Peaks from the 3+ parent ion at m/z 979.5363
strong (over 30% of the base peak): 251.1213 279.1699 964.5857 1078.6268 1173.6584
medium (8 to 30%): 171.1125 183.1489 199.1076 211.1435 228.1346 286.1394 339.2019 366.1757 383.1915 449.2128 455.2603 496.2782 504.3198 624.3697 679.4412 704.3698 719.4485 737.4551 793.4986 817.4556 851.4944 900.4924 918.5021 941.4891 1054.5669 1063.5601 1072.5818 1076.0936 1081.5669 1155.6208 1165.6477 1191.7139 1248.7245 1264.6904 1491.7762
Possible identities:
* IGDPIKINLNLGPTPIQIHDLTYMFL, 90%
Modifications: none | Precursor mass error: -0.4 ppm | Precursor neutral mass: 2935.587 Da | Order taken from the database: I1-G2, P13-M24, F25-L26
Matched peaks:
m/z 171.1125: b2
m/z 183.1489: internal-PI-CO
m/z 199.1076: internal-PT
m/z 211.1435: internal-PI
m/z 228.1346: internal-IN
m/z 279.1699: y2
m/z 286.1394: b3
m/z 339.2019: internal-PIQ
m/z 366.1757: internal-IHD
m/z 383.1915: b4
m/z 455.2603: internal-INLN
m/z 496.2782: b5
m/z 624.3697: b6
m/z 704.3698: internal-PIQIHD
m/z 719.4485: b7-H2O
m/z 737.4551: b7
m/z 851.4944: b8
m/z 964.5857: b9
m/z 1078.6268: b10
m/z 1173.6584: b22-H2O 2+
m/z 1191.7139: b11
m/z 1248.7245: b12

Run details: Biological source: Salmo salar. Experimental condition: material: blood plasma. enzyme=trypsin. Acquisition was done on Q Exactive.